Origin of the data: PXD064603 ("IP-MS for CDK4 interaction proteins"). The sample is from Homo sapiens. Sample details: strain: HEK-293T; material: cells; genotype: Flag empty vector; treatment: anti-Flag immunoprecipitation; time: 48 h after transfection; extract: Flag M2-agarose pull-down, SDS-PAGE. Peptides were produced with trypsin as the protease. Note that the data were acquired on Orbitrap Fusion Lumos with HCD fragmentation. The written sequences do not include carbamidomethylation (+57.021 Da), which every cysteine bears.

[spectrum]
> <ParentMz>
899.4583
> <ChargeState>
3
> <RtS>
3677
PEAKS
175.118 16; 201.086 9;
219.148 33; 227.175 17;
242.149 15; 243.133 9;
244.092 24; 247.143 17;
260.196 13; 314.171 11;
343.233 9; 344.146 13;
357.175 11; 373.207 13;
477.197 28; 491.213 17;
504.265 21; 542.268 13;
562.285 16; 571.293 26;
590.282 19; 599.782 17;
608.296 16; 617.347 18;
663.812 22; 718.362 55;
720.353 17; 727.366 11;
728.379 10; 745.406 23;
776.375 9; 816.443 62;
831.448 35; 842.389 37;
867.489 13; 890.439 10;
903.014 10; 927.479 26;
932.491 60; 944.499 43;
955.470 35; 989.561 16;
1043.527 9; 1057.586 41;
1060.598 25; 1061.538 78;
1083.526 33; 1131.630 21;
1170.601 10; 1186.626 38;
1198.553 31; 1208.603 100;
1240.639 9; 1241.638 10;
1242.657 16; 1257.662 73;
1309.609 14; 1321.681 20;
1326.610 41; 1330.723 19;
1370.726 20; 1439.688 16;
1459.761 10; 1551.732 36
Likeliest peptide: KLDGE(-h2o)TTDLQDQIAELQAQIDELK [very low, 35%] or KLDGET(-h2o)TDLQDQIAELQAQIDELK [very low, 30%] or KLD(-h2o)GETTDLQDQIAELQAQIDELK [very low, 10%] or KLDGETT(-h2o)DLQDQIAELQAQIDELK [very low, 10%]
Species: Homo sapiens
Peak identities (best match):
| m/z | ion |
|---|---|
| 260.196 | y2 |
| 504.265 | y4 |
| 617.347 | y5 |
| 745.406 | y6 |
| 373.207 | y6(2+) |
| 816.443 | y7 |
| 944.499 | y8 |
| 1057.586 | y9 |
| 1186.626 | y10 |
| 1257.662 | y11 |
| 727.366 | b7 |
| 842.389 | b8 |
| 955.470 | b9 |
| 1083.526 | b10 |
| 542.268 | b10(2+) |
| 1198.553 | b11 |
| 599.782 | b11(2+) |
| 1326.610 | b12 |
| 663.812 | b12(2+) |
| 1439.688 | b13 |
| 720.353 | b13(2+) |
| 728.379 | y6-17 |
| 927.479 | y8-17 |
| 1240.639 | y11-17 |
| 608.296 | b6-18 |
| 201.086 | AE internal |
| 242.149 | LQ internal |
| 243.133 | EL internal |
| 244.092 | QD internal |
| 314.171 | IAE internal |
| 357.175 | DLQ internal |
| 1241.638 | y11-17 isotope |